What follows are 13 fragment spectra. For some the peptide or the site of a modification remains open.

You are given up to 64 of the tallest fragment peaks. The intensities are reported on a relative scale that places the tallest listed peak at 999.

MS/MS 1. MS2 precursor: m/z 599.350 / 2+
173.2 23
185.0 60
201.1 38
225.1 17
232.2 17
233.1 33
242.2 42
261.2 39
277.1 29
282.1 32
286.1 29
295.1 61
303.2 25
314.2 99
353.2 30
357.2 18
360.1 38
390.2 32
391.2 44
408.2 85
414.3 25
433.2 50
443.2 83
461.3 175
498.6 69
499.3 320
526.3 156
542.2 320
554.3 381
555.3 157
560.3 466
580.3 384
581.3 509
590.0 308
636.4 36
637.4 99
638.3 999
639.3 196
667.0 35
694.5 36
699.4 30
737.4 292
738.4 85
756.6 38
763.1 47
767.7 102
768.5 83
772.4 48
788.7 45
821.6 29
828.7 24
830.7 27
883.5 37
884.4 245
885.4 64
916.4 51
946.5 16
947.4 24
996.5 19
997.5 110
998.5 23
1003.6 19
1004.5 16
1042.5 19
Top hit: SLLFVNTLER[Label:13C(6)], 0.35
Ion assignments: 638.3 = y_5, 737.4 = y_6, 884.4 = y_7, 997.5 = y_8, 499.3 = y_8++, 201.1 = b_2, 314.2 = b_3, 461.3 = b_4, 560.3 = b_5, 443.2 = b_4-H2O, 542.2 = b_5-H2O, 173.2 = a_2, 286.1 = a_3, 433.2 = a_4, 590.0 = p-H2O++, 639.3 = y_5 isotope, 738.4 = y_6 isotope, 885.4 = y_7 isotope, 998.5 = y_8 isotope

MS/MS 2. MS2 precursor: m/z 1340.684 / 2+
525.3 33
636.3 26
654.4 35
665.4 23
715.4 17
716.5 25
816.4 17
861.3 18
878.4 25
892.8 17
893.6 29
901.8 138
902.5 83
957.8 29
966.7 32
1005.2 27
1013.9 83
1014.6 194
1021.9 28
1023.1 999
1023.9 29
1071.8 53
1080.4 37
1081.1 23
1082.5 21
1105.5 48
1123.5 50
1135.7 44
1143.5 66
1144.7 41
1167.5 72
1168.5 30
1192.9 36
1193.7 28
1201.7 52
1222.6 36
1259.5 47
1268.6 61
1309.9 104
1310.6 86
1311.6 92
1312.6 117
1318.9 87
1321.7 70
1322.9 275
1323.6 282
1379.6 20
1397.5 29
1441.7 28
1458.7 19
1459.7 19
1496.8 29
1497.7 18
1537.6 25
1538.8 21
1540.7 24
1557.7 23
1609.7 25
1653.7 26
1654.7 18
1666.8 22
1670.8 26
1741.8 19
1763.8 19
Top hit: MFNQDIEK[Label:2H(4)]LVEGEEVVR[Label:13C(6)]ENETR[Label:13C(6)], 0.99
Bonds covered: 13 of 21 | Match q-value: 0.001 | Protein: Interferon-induced GTP-binding protein Mx2 (MX2, P20592) | Residues: 428-449
Ion assignments: 525.3 = y_4, 654.4 = y_5, 816.4 = y_6, 1014.6 = y_8, 1143.5 = y_9, 665.4 = y_11++, 1557.7 = y_13, 1670.8 = y_14, 901.8 = y_15++, 966.7 = y_16++, 1023.1 = y_17++, 1201.7 = y_20++, 878.4 = b_7, 1123.5 = b_9, 1222.6 = b_10, 1537.6 = b_13, 1666.8 = b_14, 1311.6 = y_11-H2O, 1312.6 = y_11-NH3, 1441.7 = y_12-NH3, 1540.7 = y_13-NH3, 861.3 = b_7-NH3, 1105.5 = b_9-H2O, 1323.6 = a_11, 1013.9 = b_17++ or y_17-H2O++, 1538.8 = b_13 isotope

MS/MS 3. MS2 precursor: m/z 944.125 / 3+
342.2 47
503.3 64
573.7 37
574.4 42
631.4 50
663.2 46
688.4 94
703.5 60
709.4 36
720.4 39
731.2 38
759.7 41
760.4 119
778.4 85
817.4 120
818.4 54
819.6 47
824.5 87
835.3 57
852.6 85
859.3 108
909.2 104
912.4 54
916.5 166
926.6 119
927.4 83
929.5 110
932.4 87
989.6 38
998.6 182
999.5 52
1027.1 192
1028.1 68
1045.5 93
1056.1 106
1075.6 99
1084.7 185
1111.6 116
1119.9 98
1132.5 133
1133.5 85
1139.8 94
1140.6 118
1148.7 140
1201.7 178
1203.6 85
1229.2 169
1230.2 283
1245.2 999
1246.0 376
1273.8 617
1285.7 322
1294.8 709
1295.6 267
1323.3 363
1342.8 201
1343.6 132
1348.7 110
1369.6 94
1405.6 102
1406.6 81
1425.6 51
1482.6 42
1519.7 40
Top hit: GKVSYQDYEIEISDASEVEK[Carbamidomethyl]EINK, 0.40; else GK[Carbamidomethyl]VSYQDYEIEISDASEVEKEINK, 0.10; else [Carbamidomethyl]-GKVSYQDYEIEISDASEVEKEINK, 0.10; else GKVSYQDYEIEISDASEVE[Carbamidomethyl]KEINK, 0.05
The site of the modification is ambiguous.
Ion assignments (first sequence): 503.3 = y_4, 688.4 = y_5, 817.4 = y_6, 916.5 = y_7, 1045.5 = y_8, 1132.5 = y_9, 1203.6 = y_10, 1405.6 = y_12, 703.5 = y_12++, 824.5 = y_14++, 1027.1 = y_17++, 1084.7 = y_18++, 1148.7 = y_19++, 1230.2 = y_20++, 1273.8 = y_21++, 1323.3 = y_22++, 663.2 = b_6, 778.4 = b_7, 1425.6 = b_12, 1229.2 = b_21++, 1285.7 = b_22++, 1342.8 = b_23++, 1075.6 = y_18-H2O++, 1294.8 = b_11-H2O, 998.6 = b_18-H2O++, 818.4 = y_6 isotope, 1133.5 = y_9 isotope, 1406.6 = y_12 isotope

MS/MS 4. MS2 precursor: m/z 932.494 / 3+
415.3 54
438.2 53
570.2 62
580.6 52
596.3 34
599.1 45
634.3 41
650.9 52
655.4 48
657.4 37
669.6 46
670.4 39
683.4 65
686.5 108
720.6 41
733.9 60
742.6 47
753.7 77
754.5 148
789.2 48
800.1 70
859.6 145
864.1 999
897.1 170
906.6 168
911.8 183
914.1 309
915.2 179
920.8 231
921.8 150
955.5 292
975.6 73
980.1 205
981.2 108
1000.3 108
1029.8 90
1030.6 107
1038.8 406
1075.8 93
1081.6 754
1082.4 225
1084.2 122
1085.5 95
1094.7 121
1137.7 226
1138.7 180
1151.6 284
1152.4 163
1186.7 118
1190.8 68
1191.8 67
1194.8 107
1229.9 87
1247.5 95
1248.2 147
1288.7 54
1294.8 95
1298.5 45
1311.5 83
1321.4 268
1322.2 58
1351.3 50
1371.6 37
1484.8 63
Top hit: LDQGGVIQDFINALDQLSNPELLFK[Label:13C(6)15N(2)], 0.90
Bonds covered: 14 of 24 | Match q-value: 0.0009 | Protein: DNA-dependent protein kinase catalytic subunit (PRKDC, P78527) | Residues: 3562-3586
Ion assignments: 415.3 = y_3, 657.4 = y_5, 754.5 = y_6, 955.5 = y_8, 599.1 = y_10++, 1311.5 = y_11, 570.2 = b_6, 683.4 = b_7, 1186.7 = b_11, 650.9 = b_12++, 1371.6 = b_13, 686.5 = b_13++, 1484.8 = b_14, 864.1 = b_16++, 920.8 = b_17++, 1247.5 = b_23++, 1321.4 = b_24++, 733.9 = b_14-H2O++, 655.4 = a_7

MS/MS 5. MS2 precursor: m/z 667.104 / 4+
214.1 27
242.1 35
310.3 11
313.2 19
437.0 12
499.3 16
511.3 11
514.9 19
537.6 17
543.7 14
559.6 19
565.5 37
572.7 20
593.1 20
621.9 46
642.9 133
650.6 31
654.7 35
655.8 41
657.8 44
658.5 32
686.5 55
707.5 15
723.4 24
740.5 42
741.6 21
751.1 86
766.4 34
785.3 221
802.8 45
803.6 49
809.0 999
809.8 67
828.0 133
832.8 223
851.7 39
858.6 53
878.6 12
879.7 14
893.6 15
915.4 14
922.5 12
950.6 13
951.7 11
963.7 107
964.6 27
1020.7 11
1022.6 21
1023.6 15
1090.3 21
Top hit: [Carbamidomethyl]-IAAGEKIPLSQEEITLQGHAFEAR, 0.65
Ion assignments: 593.1 = y_5, 565.5 = y_10++, 621.9 = y_11++, 686.5 = y_12++, 751.1 = y_13++, 858.6 = y_15++, 963.7 = y_17++, 642.9 = y_17+++, 785.3 = y_21+++, 809.0 = y_22+++, 832.8 = y_23+++, 242.1 = b_2, 740.5 = b_7, 214.1 = a_2, 741.6 = b_7 isotope

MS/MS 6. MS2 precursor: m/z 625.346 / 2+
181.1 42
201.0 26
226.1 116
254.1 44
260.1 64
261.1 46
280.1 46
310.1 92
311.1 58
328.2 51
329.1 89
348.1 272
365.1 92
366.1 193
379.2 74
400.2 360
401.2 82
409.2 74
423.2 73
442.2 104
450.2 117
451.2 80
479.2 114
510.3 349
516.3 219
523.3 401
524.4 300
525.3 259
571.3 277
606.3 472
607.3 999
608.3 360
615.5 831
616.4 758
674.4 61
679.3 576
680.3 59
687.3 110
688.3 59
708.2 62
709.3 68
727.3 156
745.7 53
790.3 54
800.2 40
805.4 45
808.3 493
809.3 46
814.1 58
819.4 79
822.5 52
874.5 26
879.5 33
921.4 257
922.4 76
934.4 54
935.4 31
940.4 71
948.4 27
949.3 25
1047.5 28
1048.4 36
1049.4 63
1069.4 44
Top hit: LSQLEGVNVER[Label:13C(6)], 0.99
Bonds covered: 8 of 10 | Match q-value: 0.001 | Protein: Vacuolar protein sorting-associated protein 35 (VPS35, Q96QK1) | Residues: 227-237
Ion assignments: 181.1 = y_1, 310.1 = y_2, 409.2 = y_3, 523.3 = y_4, 679.3 = y_6, 808.3 = y_7, 921.4 = y_8, 1049.4 = y_9, 201.0 = b_2, 329.1 = b_3, 442.2 = b_4, 571.3 = b_5, 727.3 = b_7, 940.4 = b_9, 1069.4 = b_10, 790.3 = y_7-H2O, 516.3 = y_9-H2O++, 709.3 = b_7-H2O, 680.3 = y_6 isotope, 809.3 = y_7 isotope

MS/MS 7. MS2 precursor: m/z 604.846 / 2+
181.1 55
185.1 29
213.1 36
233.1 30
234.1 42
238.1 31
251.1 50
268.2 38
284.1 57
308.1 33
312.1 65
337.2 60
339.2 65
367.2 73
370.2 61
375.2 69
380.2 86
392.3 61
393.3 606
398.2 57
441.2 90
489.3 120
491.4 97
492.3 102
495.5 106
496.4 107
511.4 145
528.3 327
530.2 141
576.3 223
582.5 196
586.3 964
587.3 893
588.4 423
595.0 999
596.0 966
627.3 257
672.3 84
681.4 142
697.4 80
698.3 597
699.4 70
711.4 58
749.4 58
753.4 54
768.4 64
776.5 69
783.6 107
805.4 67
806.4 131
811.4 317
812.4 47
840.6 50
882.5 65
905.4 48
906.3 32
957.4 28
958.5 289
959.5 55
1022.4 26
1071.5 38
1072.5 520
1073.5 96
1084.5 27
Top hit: K[Label:13C(6)15N(2)]NFIAVSAANR[Label:13C(6)15N(4)], 0.99
Bonds covered: 8 of 10 | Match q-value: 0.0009 | Protein: Myosin light chain kinase 2, skeletal/cardiac muscle (MYLK2, Q9H1R3) | Residues: 571-581
Ion assignments: 185.1 = y_1, 441.2 = y_4, 528.3 = y_5, 627.3 = y_6, 698.3 = y_7, 811.4 = y_8, 958.5 = y_9, 1072.5 = y_10, 251.1 = b_2, 398.2 = b_3, 511.4 = b_4, 681.4 = b_6, 768.4 = b_7, 233.1 = b_2-H2O, 234.1 = b_2-NH3, 380.2 = b_3-H2O, 882.5 = a_9, 699.4 = y_7 isotope, 812.4 = y_8 isotope, 959.5 = y_9 isotope, 1073.5 = y_10 isotope

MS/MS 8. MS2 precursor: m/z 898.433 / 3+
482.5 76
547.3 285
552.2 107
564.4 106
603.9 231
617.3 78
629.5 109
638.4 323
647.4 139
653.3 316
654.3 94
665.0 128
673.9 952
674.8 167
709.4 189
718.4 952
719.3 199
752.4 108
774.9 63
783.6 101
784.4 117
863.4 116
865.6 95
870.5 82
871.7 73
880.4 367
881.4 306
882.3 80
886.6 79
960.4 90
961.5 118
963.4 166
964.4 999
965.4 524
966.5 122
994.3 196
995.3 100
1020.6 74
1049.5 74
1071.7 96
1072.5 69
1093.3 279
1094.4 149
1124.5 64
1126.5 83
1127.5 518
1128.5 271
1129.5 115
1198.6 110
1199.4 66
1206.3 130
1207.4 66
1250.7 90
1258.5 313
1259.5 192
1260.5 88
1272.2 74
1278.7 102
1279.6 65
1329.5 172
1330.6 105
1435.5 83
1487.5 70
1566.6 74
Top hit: HGEEVTPEDVLSAAMYPDVFAHFK[Label:2H(4)], 0.99
Bonds covered: 14 of 23 | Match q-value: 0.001 | Protein: Pyruvate carboxylase, mitochondrial (PC, P11498) | Residues: 998-1021
Ion assignments: 653.3 = y_5, 752.4 = y_6, 964.4 = y_8, 482.5 = y_8++, 1127.5 = y_9, 564.4 = y_9++, 1258.5 = y_10, 1329.5 = y_11, 1487.5 = y_13, 1071.7 = y_19++, 1278.7 = y_23++, 552.2 = b_5, 994.3 = b_9, 1093.3 = b_10, 547.3 = b_10++, 1206.3 = b_11, 603.9 = b_11++, 647.4 = b_12++, 1435.5 = b_14, 718.4 = b_14++, 1566.6 = b_15, 783.6 = b_15++, 865.6 = b_16++, 1198.6 = b_22++, 1272.2 = b_23++, 638.4 = b_12-H2O++, 673.9 = b_13-H2O++, 709.4 = b_14-H2O++, 774.9 = b_15-H2O++, 654.3 = y_5 isotope, 965.4 = y_8 isotope, 995.3 = b_9 isotope, 1128.5 = y_9 isotope, 1207.4 = b_11 isotope, 1259.5 = y_10 isotope, 1330.6 = y_11 isotope

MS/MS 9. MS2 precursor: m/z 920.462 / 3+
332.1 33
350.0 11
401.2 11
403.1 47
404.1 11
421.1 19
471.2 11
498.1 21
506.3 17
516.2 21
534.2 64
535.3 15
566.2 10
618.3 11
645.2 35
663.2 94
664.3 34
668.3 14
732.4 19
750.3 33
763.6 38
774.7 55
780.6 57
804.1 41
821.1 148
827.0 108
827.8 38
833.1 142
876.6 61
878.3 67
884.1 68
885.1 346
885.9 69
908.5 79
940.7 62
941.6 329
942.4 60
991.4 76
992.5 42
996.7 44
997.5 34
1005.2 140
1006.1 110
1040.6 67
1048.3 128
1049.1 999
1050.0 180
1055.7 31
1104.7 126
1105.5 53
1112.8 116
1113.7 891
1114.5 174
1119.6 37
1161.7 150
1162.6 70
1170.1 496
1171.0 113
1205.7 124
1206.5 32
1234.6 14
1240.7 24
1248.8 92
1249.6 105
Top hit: DFSALESQLQDTQELLQEENR[Label:13C(6)]QK[Label:2H(4)], 0.99
Bonds covered: 10 of 22 | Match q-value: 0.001 | Protein: Myosin-9 (MYH9, P35579) | Residues: 1302-1324
Ion assignments: 763.6 = y_12++, 821.1 = y_13++, 885.1 = y_14++, 1005.2 = y_16++, 1049.1 = y_17++, 1113.7 = y_18++, 1170.1 = y_19++, 1205.7 = y_20++, 1249.6 = y_21++, 833.1 = y_21+++, 350.0 = b_3, 421.1 = b_4, 534.2 = b_5, 663.2 = b_6, 750.3 = b_7, 878.3 = b_8, 991.4 = b_9, 1119.6 = b_10, 1234.6 = b_11, 1104.7 = y_18-H2O++, 403.1 = b_4-H2O, 516.2 = b_5-H2O, 645.2 = b_6-H2O, 941.6 = y_15++ or y_7, 404.1 = b_4-H2O isotope, 535.3 = b_5 isotope, 664.3 = b_6 isotope, 992.5 = b_9 isotope

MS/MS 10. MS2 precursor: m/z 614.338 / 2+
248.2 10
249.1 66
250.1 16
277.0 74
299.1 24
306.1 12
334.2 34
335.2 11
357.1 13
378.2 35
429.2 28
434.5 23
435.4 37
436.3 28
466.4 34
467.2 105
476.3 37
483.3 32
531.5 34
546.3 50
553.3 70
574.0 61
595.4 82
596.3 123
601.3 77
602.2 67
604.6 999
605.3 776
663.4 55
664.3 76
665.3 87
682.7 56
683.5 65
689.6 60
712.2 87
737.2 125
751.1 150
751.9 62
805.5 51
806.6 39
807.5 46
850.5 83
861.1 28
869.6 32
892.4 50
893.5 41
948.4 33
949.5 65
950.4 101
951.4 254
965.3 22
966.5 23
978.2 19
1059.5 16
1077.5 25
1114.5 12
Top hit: LYTWVEWVK[Label:2H(4)], 0.99
Bonds covered: 5 of 8 | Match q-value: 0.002 | Protein: Leucine--tRNA ligase, cytoplasmic (LARS1, Q9P2J5) | Residues: 767-775
Ion assignments: 664.3 = y_5, 850.5 = y_6, 951.4 = y_7, 476.3 = y_7++, 277.0 = b_2, 378.2 = b_3, 663.4 = b_5, 1077.5 = b_8, 467.2 = y_7-H2O++, 546.3 = b_4-H2O, 1059.5 = b_8-H2O, 249.1 = a_2, 950.4 = a_7, 605.3 = p-H2O++

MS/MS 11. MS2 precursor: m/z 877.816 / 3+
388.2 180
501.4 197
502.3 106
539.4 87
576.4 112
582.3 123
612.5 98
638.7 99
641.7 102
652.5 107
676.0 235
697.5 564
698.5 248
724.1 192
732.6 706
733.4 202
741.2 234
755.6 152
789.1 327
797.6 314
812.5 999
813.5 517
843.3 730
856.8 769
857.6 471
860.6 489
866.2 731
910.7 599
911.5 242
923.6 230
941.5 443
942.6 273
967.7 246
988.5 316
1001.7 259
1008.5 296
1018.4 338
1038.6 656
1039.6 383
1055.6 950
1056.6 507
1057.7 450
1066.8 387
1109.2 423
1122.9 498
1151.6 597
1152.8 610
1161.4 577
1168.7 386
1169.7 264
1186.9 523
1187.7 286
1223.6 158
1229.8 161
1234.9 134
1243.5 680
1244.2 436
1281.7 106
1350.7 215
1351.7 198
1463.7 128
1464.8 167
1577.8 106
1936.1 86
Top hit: FYTEN[Deamidated]GVLLLAQLLNEDPVLQLK, 0.90
Bonds covered: 14 of 22 | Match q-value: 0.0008 | Protein: Rab3 GTPase-activating protein non-catalytic subunit (RAB3GAP2, Q9H2M9) | Residues: 167-189
Ion assignments: 388.2 = y_3, 501.4 = y_4, 697.5 = y_6, 812.5 = y_7, 941.5 = y_8, 1055.6 = y_9, 1168.7 = y_10, 1281.7 = y_11, 641.7 = y_11++, 741.2 = y_13++, 797.6 = y_14++, 988.5 = y_18++, 1161.4 = y_21++, 1038.6 = b_9, 1151.6 = b_10, 576.4 = b_10++, 1350.7 = b_12, 676.0 = b_12++, 1463.7 = b_13, 732.6 = b_13++, 789.1 = b_14++, 1122.9 = b_20++, 1186.9 = b_21++, 1243.5 = b_22++, 582.3 = y_5-H2O, 923.6 = y_8-H2O, 910.7 = b_16++ or y_16++, 698.5 = y_6 isotope, 813.5 = y_7 isotope, 942.6 = y_8 isotope, 1039.6 = b_9 isotope, 1056.6 = y_9 isotope, 1169.7 = y_10 isotope, 1351.7 = b_12 isotope

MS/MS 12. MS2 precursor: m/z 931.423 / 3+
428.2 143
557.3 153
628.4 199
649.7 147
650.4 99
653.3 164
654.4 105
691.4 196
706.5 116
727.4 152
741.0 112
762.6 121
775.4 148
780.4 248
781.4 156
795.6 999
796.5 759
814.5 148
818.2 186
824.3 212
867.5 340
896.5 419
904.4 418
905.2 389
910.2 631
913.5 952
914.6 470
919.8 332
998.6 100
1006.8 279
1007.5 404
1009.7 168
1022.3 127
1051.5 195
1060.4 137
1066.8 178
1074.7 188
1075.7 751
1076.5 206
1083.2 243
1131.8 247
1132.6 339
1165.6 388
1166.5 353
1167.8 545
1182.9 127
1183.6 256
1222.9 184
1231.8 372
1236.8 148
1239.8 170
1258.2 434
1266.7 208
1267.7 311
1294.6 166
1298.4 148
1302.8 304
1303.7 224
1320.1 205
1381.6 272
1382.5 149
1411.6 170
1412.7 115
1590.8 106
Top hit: TSAAQAIHPGC[Carbamidomethyl]GFLSENM[Oxidation]EFAELC[Carbamidomethyl]K[Label:13C(6)15N(2)], 0.99
Bonds covered: 17 of 24 | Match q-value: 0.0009 | Protein: Methylcrotonoyl-CoA carboxylase subunit alpha, mitochondrial (MCCC1, Q96RQ3) | Residues: 119-143
Ion assignments: 428.2 = y_3, 557.3 = y_4, 628.4 = y_5, 775.4 = y_6, 904.4 = y_7, 1051.5 = y_8, 1165.6 = y_9, 1294.6 = y_10, 1381.6 = y_11, 691.4 = y_11++, 1006.8 = y_17++, 1075.7 = y_18++, 1131.8 = y_19++, 1167.8 = y_20++, 1231.8 = y_21++, 1302.8 = y_23++, 780.4 = b_8, 649.7 = b_13++, 1411.6 = b_14, 706.5 = b_14++, 814.5 = b_16++, 1009.7 = b_19++, 1083.2 = b_20++, 1182.9 = b_22++, 1239.8 = b_23++, 741.0 = b_15-H2O++, 781.4 = b_8 isotope, 1166.5 = y_9 isotope, 1382.5 = y_11 isotope, 1412.7 = b_14 isotope

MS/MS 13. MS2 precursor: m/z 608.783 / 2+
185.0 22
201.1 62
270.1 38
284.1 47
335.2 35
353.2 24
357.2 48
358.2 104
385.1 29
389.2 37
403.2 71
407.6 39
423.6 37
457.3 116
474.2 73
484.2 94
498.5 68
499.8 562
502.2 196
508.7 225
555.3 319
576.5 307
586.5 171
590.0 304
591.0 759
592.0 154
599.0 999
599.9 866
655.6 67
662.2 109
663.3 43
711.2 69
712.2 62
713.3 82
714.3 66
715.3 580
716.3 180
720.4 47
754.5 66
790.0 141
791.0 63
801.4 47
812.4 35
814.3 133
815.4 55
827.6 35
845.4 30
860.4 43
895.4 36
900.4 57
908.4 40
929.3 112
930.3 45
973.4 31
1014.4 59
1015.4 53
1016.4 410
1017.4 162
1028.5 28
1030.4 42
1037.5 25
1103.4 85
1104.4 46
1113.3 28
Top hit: LSSDVC[Carbamidomethyl]PTSDK[Label:13C(6)15N(2)], 0.99
Bonds covered: 7 of 10 | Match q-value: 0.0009 | Protein: Cation-independent mannose-6-phosphate receptor (IGF2R, P11717) | Residues: 1265-1275
Ion assignments: 357.2 = y_3, 555.3 = y_5, 715.3 = y_6, 358.2 = y_6++, 814.3 = y_7, 929.3 = y_8, 1016.4 = y_9, 508.7 = y_9++, 1103.4 = y_10, 201.1 = b_2, 403.2 = b_4, 502.2 = b_5, 662.2 = b_6, 860.4 = b_8, 499.8 = y_9-H2O++, 385.1 = b_4-H2O, 484.2 = b_5-H2O, 474.2 = a_5, 663.3 = b_6 isotope, 716.3 = y_6 isotope, 815.4 = y_7 isotope, 930.3 = y_8 isotope, 1017.4 = y_9 isotope, 1104.4 = y_10 isotope

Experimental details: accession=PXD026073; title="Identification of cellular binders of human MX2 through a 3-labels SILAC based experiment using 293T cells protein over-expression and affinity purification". The sample is from Homo sapiens. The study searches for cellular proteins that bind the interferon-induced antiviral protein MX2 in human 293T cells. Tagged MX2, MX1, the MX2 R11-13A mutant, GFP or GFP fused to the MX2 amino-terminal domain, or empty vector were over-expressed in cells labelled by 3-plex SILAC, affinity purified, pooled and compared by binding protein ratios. Protease for the digest: trypsin. The data come from LTQ Orbitrap Velos. Low-resolution MS/MS; allow 0.5 m/z on fragment masses.